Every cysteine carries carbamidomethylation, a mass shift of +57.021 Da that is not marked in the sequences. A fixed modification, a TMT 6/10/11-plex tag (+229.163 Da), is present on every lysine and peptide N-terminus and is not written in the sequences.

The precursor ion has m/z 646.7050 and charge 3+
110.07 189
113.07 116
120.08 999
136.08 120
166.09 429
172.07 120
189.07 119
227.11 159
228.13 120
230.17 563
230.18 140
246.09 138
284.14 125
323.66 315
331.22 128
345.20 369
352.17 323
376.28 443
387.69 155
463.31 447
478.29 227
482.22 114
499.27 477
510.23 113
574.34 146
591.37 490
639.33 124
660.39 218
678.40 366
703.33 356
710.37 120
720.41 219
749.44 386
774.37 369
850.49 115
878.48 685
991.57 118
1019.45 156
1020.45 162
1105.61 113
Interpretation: TFLSAELNLEQSK - 99%
Chemical formula: C81[13C]8H146N18[15N]2O27; Monoisotopic mass: 1937.0875 Da; Bonds covered: 11 of 12; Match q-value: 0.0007; Observed mass: 1937.093 Da; Order not fixed by the main ion series: E10-Q11
Assigned peaks: 120.08 [imm. F], 228.13 [int. LN], 230.17 [tag ion], 331.22 [b1], 376.28 [y1], 463.31 [y2], 478.29 [b2], 574.34 [y3-17], 591.37 [b3], 660.39 [b4-18], 678.40 [b4], 720.41 [y4], 749.44 [b5], 850.49 [a6], 878.48 [b6], 991.57 [b7], 1105.61 [b8]

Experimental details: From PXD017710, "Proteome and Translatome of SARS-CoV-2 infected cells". Source species: Homo sapiens. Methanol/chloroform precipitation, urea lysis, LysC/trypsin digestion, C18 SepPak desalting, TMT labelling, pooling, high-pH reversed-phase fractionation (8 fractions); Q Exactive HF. Recorded for this sample: run type: fraction series; material: cells; fraction: 5. The digesting enzyme was trypsin. Instrument and fragmentation method: Q Exactive HF, HCD.